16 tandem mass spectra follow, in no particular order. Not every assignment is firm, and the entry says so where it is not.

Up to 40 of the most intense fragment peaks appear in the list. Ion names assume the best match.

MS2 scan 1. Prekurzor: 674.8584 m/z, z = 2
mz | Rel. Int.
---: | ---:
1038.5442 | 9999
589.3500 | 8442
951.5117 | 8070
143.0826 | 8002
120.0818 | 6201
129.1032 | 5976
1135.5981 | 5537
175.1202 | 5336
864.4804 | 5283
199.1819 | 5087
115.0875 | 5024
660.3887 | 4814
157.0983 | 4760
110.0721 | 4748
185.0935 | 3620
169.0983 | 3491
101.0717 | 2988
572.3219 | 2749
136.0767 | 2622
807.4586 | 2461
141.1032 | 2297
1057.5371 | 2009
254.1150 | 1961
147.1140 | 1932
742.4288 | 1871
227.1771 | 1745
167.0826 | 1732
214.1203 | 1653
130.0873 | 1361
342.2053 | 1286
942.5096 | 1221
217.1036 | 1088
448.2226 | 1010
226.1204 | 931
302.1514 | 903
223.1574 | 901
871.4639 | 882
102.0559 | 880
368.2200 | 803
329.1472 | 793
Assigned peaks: 115.0875 = a2; 120.0818 = immonium F; 141.1032 = int(AP-28); 143.0826 = b2; 157.0983 = int(PS-28); 167.0826 = int(PS-18); 169.0983 = int(AP); 175.1202 = y1; 185.0935 = int(PS); 214.1203 = b3; 226.1204 = int(APG); 302.1514 = int(PGF); 329.1472 = int(PSSG); 572.3219 = y5-17; 589.3500 = y5; 660.3887 = y6; 807.4586 = y7; 864.4804 = y8; 951.5117 = y9; 1038.5442 = y10; 1135.5981 = y11
Peptide call: AAAPSSGFAPGFLR
Estimated confidence: 99%
Precursor mass error: +6.5 ppm

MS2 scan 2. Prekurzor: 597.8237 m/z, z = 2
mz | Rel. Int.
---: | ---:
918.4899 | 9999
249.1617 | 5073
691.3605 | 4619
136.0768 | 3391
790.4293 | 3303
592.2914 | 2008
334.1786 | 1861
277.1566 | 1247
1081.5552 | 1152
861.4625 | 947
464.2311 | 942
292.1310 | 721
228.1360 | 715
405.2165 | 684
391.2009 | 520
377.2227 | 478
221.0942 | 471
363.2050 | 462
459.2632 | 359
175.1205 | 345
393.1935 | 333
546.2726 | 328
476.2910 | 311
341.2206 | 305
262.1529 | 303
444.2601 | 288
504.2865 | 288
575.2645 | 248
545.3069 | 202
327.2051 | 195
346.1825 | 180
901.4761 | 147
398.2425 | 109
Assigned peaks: 136.0768 = immonium Y; 175.1205 = y1; 221.0942 = int(YG); 228.1360 = int(VQ); 249.1617 = a2; 262.1529 = y2; 277.1566 = b2; 292.1310 = int(YGA); 327.2051 = int(VVQ); 334.1786 = b3; 346.1825 = y6^2; 377.2227 = a4; 391.2009 = int(YGAV); 393.1935 = y3; 398.2425 = int(AVVQ); 405.2165 = b4; 464.2311 = y4; 476.2910 = a5; 504.2865 = b5; 575.2645 = y5-17; 592.2914 = y5; 691.3605 = y6; 790.4293 = y7; 861.4625 = y8; 918.4899 = y9; 1081.5552 = y10
Peptide call: LYGAVVQAMSR
Estimated confidence: 99%
Precursor mass error: +8.5 ppm

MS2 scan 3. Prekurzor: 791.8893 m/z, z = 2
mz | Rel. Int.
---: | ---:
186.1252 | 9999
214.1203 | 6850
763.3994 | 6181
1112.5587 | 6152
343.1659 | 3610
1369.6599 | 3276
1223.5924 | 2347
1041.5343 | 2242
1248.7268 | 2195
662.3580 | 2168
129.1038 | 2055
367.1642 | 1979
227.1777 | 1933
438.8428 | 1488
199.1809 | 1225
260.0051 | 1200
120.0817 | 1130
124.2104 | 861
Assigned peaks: 120.0817 = immonium F; 129.1038 = y1-18; 186.1252 = a2; 214.1203 = b2; 343.1659 = b3; 662.3580 = y6; 763.3994 = y7; 1112.5587 = y10; 1223.5924 = y11-17; 1369.6599 = y12
Peptide call: NVEQAFMTMAAEIK
Estimated confidence: 90%
Precursor mass error: +6.9 ppm

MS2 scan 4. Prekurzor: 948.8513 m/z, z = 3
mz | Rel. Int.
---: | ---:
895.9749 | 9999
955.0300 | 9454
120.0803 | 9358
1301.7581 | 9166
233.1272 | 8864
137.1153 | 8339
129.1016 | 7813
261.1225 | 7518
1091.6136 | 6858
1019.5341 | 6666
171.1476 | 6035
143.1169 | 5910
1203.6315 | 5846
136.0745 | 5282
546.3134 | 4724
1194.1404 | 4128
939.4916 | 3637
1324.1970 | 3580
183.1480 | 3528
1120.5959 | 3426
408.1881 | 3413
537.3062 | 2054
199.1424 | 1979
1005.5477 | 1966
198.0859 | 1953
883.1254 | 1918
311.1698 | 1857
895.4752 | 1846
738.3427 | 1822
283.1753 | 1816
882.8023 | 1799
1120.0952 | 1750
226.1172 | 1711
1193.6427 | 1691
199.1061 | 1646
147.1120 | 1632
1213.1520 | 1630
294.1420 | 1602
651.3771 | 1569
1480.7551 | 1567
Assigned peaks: 120.0803 = immonium F; 129.1016 = y1-18; 136.0745 = immonium Y; 147.1120 = y1; 171.1476 = a2; 199.1424 = b2; 408.1881 = int(PYF); 537.3062 = y4; 546.3134 = y9^2; 651.3771 = y11^2; 738.3427 = int(PYFTQT); 882.8023 = y22^3; 955.0300 = y16^2; 1005.5477 = y17^2; 1091.6136 = y9; 1120.0952 = y19^2; 1120.5959 = y19^2 iso1; 1193.6427 = y20^2; 1194.1404 = y20^2 iso1; 1301.7581 = y11
Peptide call: VVPYFTQTPYSFLPLPTIKDAYRK
Estimated confidence: 90%
Precursor mass error: +2.1 ppm

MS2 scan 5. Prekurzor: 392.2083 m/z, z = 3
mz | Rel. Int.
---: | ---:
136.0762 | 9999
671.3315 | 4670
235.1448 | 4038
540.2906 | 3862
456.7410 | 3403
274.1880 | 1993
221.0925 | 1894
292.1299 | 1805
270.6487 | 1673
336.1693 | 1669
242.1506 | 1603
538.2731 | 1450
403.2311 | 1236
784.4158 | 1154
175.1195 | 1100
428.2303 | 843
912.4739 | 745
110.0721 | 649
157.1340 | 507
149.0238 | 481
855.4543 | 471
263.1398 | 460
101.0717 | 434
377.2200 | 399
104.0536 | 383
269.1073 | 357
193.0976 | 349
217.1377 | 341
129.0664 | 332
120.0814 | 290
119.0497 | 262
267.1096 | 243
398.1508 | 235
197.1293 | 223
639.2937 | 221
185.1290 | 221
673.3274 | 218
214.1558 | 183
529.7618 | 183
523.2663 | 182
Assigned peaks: 101.0717 = int(GA-28); 104.0536 = immonium M; 110.0721 = immonium H; 129.0664 = int(GA); 136.0762 = immonium Y; 157.1340 = int(AI-28); 175.1195 = y1; 185.1290 = int(AI); 193.0976 = int(YG-28); 221.0925 = int(YG); 235.1448 = a2; 242.1506 = int(GAI); 263.1398 = b2; 267.1096 = int(HE); 269.1073 = int(MH); 270.6487 = y4^2; 274.1880 = y2; 292.1299 = int(YGA); 336.1693 = y5^2; 398.1508 = int(MHE); 403.2311 = y3; 428.2303 = y7^2; 456.7410 = y8^2; 523.2663 = y4-17; 529.7618 = y9-17^2; 538.2731 = y9^2; 540.2906 = y4; 671.3315 = y5; 784.4158 = y6; 855.4543 = y7; 912.4739 = y8
Peptide call: VYGAIMHEVR
Estimated confidence: 99%
Precursor mass error: +5.6 ppm

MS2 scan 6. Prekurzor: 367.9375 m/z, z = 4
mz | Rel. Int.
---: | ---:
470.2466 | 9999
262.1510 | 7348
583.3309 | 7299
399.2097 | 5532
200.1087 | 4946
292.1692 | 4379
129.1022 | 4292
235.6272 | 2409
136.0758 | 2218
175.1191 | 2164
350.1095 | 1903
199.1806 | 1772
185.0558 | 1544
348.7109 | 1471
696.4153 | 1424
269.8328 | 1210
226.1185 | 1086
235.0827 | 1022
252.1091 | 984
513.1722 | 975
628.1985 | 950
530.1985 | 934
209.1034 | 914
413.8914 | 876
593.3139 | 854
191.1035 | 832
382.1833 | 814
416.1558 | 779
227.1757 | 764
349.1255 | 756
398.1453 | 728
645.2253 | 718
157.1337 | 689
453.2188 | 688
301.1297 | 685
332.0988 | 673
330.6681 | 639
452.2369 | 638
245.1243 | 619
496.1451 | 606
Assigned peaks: 136.0758 = immonium Y; 175.1191 = y1; 191.1035 = y3-18^2; 199.1806 = int(IL-28); 200.1087 = y3^2; 209.1034 = int(AH); 227.1757 = int(IL); 235.6272 = y4^2; 245.1243 = y2-17; 262.1510 = y2; 292.1692 = y5^2; 301.1297 = int(HY); 348.7109 = y6^2; 349.1255 = b3-18; 350.1095 = b3-17; 382.1833 = y3-17; 399.2097 = y3; 413.8914 = y10^3; 416.1558 = int(N[+0.9840]HY); 452.2369 = y11^3; 453.2188 = y4-17; 470.2466 = y4; 513.1722 = b4-17; 530.1985 = b4; 583.3309 = y5; 628.1985 = b5-17; 645.2253 = b5; 696.4153 = y6
Peptide call: NN[+0.9840]HYDKILAHSR
Estimated confidence: 55%
Competing matches: N[+0.9840]NHYDKILAHSR, 45%
The site of the modification is ambiguous.

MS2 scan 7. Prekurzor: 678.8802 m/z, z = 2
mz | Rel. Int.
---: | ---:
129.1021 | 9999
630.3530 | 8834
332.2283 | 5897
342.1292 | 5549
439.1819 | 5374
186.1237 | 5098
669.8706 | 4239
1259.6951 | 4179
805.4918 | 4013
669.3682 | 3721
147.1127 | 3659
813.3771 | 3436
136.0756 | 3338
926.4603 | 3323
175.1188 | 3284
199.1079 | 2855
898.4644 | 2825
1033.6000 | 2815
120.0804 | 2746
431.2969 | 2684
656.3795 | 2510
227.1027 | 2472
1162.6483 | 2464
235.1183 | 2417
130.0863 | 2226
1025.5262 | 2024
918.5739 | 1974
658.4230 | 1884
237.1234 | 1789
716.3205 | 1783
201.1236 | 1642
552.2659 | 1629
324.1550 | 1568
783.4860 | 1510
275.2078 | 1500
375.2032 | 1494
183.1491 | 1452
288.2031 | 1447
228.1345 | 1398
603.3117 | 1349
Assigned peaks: 120.0804 = immonium F; 129.1021 = y1-18; 130.0863 = y1-17; 147.1127 = y1; 186.1237 = int(GK); 199.1079 = int(PE-28); 227.1027 = int(PE); 228.1345 = int(NL); 275.2078 = y2; 324.1550 = b3; 332.2283 = y3; 342.1292 = int(PED); 375.2032 = int(IFN); 431.2969 = y4; 439.1819 = b4; 552.2659 = b5; 630.3530 = y11^2; 658.4230 = y6; 669.8706 = parent-18^2; 716.3205 = int(PEDIFN); 805.4918 = y7; 813.3771 = b7; 898.4644 = a8; 918.5739 = y8; 926.4603 = b8; 1025.5262 = b9; 1033.6000 = y9; 1162.6483 = y10; 1259.6951 = y11
Peptide call: PPEDIFNLVGKK
Estimated confidence: 99%
Precursor mass error: +0.7 ppm

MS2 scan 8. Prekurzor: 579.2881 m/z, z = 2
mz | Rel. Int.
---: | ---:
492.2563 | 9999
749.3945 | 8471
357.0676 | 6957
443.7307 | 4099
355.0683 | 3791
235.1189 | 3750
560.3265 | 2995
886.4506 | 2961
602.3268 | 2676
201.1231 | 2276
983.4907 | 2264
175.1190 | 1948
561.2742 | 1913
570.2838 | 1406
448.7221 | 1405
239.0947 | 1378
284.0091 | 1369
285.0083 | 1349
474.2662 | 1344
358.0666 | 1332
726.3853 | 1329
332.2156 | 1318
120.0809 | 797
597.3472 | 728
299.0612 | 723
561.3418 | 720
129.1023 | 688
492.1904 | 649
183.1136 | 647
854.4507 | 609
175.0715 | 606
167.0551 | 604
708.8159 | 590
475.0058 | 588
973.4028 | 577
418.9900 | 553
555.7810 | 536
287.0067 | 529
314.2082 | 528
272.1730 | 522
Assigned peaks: 120.0809 = immonium F; 175.0715 = b2; 175.1190 = y1; 235.1189 = int(PH); 443.7307 = y7^2; 474.2662 = y4; 492.2563 = y8^2; 570.2838 = parent-18^2; 602.3268 = y5; 749.3945 = y6; 886.4506 = y7
Peptide call: SSPHFQVAER
Estimated confidence: 99%
Precursor mass error: -0.8 ppm

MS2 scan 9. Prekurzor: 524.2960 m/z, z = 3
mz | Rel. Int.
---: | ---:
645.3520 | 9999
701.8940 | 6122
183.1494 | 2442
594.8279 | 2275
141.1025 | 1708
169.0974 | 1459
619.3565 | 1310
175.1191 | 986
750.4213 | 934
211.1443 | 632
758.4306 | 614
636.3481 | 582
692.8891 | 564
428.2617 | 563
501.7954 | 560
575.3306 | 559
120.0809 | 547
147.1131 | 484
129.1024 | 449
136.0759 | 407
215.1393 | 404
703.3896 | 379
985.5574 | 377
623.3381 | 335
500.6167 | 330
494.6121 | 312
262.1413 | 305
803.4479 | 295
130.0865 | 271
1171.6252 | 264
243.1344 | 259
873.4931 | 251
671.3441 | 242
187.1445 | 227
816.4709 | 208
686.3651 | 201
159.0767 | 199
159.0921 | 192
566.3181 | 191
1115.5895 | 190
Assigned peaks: 120.0809 = immonium F; 141.1025 = a2; 159.0767 = int(TG); 169.0974 = b2; 175.1191 = y1; 183.1494 = int(PI-28); 187.1445 = int(IT-28); 211.1443 = int(PI); 215.1393 = int(IT); 500.6167 = y13^3; 501.7954 = y8^2; 566.3181 = y9^2; 594.8279 = y10^2; 619.3565 = y5; 636.3481 = y11-18^2; 645.3520 = y11^2; 692.8891 = y12-18^2; 701.8940 = y12^2; 750.4213 = y13^2; 758.4306 = y6-17; 985.5574 = y8-17; 1171.6252 = y10-17
Peptide call: APITGENIRPFISR
Estimated confidence: 99%
Precursor mass error: +2.2 ppm

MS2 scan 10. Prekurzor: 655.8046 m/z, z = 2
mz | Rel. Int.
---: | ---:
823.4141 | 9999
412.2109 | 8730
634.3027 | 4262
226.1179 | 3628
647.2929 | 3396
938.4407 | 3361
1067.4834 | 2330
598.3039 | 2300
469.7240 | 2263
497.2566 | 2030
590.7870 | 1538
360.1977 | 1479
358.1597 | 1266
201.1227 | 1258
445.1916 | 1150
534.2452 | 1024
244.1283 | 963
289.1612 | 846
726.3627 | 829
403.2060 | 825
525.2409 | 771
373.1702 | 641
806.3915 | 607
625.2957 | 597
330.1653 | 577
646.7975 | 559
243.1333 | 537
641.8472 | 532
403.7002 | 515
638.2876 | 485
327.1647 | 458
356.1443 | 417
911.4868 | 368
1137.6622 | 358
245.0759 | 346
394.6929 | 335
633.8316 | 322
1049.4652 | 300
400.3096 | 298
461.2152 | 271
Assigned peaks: 226.1179 = b2-18; 243.1333 = int(LE); 244.1283 = b2; 245.0759 = int(ED); 289.1612 = y2; 327.1647 = int(PQT); 358.1597 = int(LED); 360.1977 = y3; 373.1702 = b3; 403.2060 = y7-18^2; 403.7002 = y7-17^2; 412.2109 = y7^2; 461.2152 = y8-17^2; 469.7240 = y8^2; 497.2566 = y4; 525.2409 = y9-18^2; 534.2452 = y9^2; 590.7870 = y10^2; 598.3039 = y5; 646.7975 = parent-18^2; 647.2929 = parent-17^2; 726.3627 = y6; 806.3915 = y7-17; 823.4141 = y7; 938.4407 = y8; 1049.4652 = y9-18; 1067.4834 = y9
Peptide call: [+43.0058]-SLEDPQTHANR
Estimated confidence: 99%
Precursor mass error: -4.9 ppm

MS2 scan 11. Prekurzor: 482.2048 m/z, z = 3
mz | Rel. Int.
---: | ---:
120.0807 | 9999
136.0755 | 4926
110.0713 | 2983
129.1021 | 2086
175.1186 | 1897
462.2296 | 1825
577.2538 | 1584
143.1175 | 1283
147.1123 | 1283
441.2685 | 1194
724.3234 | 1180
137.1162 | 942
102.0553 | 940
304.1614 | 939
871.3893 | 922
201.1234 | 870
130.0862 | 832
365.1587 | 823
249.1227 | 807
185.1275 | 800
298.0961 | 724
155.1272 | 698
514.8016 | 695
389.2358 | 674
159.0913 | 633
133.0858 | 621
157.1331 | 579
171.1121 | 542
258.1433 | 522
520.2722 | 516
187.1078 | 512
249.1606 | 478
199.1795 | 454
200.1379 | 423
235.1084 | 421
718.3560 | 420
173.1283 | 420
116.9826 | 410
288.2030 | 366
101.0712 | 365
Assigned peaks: 102.0553 = immonium E; 110.0713 = immonium H; 120.0807 = immonium F; 175.1186 = y1; 249.1227 = a2; 298.0961 = int(C[+57.0215]H); 304.1614 = y2; 462.2296 = y4; 577.2538 = y5; 724.3234 = y6; 871.3893 = y7
Peptide call: FEC[+57.0215]HFFN[+0.9840]GTER
Estimated confidence: 99%
Precursor mass error: +3.3 ppm

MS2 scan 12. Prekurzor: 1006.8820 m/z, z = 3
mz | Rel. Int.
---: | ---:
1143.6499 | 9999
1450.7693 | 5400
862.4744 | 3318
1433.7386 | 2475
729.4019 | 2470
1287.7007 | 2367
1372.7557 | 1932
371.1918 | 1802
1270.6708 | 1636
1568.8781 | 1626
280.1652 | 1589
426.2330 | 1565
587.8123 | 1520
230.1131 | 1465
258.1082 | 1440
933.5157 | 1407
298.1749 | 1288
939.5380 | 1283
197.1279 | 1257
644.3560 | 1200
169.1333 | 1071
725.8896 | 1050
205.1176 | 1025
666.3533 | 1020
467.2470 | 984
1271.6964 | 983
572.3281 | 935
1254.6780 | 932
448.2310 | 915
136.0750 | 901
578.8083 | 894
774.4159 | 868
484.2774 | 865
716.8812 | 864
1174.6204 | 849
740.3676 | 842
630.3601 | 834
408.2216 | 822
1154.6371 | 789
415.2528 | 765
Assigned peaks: 136.0750 = immonium Y; 169.1333 = int(PV-28); 197.1279 = int(PV); 205.1176 = y2; 230.1131 = a2; 258.1082 = b2; 280.1652 = int(PVT-18); 298.1749 = int(PVT); 371.1918 = b3; 415.2528 = y4; 426.2330 = int(LNPT); 448.2310 = int(PVHN); 467.2470 = b4-17; 484.2774 = b4; 572.3281 = y11^2; 578.8083 = b10-18^2; 587.8123 = b10^2; 644.3560 = b11^2; 666.3533 = y6; 716.8812 = b12-18^2; 725.8896 = b12^2; 740.3676 = int(PTHQIY); 774.4159 = b13^2; 862.4744 = y8; 933.5157 = y9; 1143.6499 = y11; 1154.6371 = y21^2; 1174.6204 = b10; 1254.6780 = y12-17; 1270.6708 = b11-17; 1271.6964 = y12; 1287.7007 = b11; 1372.7557 = y13; 1433.7386 = b12-17; 1450.7693 = b12; 1568.8781 = y15
Peptide call: QELLLNPTHQIYPVTQPLAPVHNPISV
Estimated confidence: 99%
Precursor mass error: -3.2 ppm

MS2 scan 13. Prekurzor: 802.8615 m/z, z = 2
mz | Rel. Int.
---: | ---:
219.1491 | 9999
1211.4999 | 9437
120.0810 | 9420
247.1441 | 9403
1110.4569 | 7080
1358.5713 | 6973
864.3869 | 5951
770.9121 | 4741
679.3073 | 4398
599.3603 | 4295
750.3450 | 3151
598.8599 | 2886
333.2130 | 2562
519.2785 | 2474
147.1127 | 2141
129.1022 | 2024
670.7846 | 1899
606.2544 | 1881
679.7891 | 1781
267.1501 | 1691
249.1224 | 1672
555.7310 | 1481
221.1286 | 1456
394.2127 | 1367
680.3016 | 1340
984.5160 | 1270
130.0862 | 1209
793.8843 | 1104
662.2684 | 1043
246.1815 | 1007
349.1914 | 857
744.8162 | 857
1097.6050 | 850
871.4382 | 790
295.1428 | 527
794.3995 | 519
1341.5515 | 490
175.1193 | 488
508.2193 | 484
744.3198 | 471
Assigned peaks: 120.0810 = immonium F; 129.1022 = y1-18; 130.0862 = y1-17; 147.1127 = y1; 219.1491 = a2; 246.1815 = y2; 247.1441 = b2; 333.2130 = y3; 519.2785 = y5; 670.7846 = y12-18^2; 1341.5515 = b12-18
Peptide call: FVM[+15.9949]TDC[+57.0215]TKSGESVK
Estimated confidence: 90%
Precursor mass error: -8.6 ppm

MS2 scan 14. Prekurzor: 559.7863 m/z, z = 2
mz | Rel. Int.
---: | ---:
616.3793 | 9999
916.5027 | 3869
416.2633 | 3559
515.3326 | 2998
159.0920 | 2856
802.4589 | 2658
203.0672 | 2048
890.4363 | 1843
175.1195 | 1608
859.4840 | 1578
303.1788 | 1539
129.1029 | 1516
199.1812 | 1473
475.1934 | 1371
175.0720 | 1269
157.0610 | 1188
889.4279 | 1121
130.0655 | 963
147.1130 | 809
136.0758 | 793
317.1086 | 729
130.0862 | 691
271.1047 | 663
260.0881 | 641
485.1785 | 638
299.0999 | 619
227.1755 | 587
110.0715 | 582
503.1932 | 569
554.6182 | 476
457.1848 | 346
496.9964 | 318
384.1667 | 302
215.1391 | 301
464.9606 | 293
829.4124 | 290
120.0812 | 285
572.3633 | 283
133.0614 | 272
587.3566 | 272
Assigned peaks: 159.0920 = immonium W; 175.0720 = a2; 175.1195 = y1; 203.0672 = b2; 260.0881 = b3; 299.0999 = b4-18; 303.1788 = y2; 317.1086 = b4; 416.2633 = y3; 475.1934 = a5; 485.1785 = b5-18; 503.1932 = b5; 515.3326 = y4; 616.3793 = y5; 802.4589 = y6; 859.4840 = y7; 916.5027 = y8
Peptide call: SDGGWTVIQR
Estimated confidence: 99%
Precursor mass error: +5.7 ppm

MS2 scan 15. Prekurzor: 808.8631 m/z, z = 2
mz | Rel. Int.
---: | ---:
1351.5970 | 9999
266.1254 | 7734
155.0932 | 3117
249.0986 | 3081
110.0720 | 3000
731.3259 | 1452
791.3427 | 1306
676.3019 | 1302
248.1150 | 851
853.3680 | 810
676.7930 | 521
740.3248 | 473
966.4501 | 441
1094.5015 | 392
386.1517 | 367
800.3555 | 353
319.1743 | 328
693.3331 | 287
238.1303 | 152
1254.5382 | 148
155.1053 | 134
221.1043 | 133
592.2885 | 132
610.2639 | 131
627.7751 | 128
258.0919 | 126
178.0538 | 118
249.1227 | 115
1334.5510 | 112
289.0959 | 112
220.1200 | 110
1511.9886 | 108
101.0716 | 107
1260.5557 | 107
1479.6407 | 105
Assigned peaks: 101.0716 = immonium Q; 110.0720 = immonium H; 238.1303 = a2; 248.1150 = b2-18; 249.0986 = b2-17; 258.0919 = int(PC[+57.0215]); 266.1254 = b2; 289.0959 = int(C[+57.0215]Q); 319.1743 = y3; 386.1517 = int(QPC[+57.0215]); 592.2885 = y5; 627.7751 = y10^2; 676.3019 = y11^2; 693.3331 = y6; 731.3259 = y12-18^2; 740.3248 = y12^2; 800.3555 = parent-17^2; 853.3680 = y7; 966.4501 = y8; 1094.5015 = y9; 1254.5382 = y10; 1351.5970 = y11; 1479.6407 = y12
Peptide call: HQPC[+57.0215]QIC[+57.0215]TC[+57.0215]LSGR
Estimated confidence: 99%
Precursor mass error: +6.1 ppm

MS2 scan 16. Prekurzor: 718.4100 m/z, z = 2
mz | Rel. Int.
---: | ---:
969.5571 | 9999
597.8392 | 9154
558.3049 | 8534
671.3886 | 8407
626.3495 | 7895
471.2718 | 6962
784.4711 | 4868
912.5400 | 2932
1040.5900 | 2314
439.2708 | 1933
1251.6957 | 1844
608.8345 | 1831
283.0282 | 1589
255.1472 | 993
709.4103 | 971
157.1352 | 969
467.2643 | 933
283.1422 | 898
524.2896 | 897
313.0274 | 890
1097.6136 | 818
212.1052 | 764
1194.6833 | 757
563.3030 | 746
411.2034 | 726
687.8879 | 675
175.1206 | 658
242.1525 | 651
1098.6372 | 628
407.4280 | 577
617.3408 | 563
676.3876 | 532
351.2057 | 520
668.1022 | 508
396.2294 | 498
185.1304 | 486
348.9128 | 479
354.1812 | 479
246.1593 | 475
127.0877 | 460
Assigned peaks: 157.1352 = a2; 175.1206 = y1; 185.1304 = b2; 212.1052 = int(GPG); 242.1525 = b3; 246.1593 = y2; 283.1422 = int(GPGA); 396.2294 = b5; 411.2034 = int(PGAGQ); 439.2708 = a6; 467.2643 = b6; 471.2718 = y5; 524.2896 = b7; 558.3049 = y6; 597.8392 = y13^2; 617.3408 = y14-18^2; 626.3495 = y14^2; 671.3886 = y7; 709.4103 = parent-18^2; 784.4711 = y8; 912.5400 = y9; 969.5571 = y10; 1040.5900 = y11; 1097.6136 = y12; 1194.6833 = y13; 1251.6957 = y14
Peptide call: ALGPGAGQLLSPGAAR
Estimated confidence: 99%
Precursor mass error: +7.8 ppm

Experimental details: Derived from Homo sapiens. The method of fragmentation was HCD.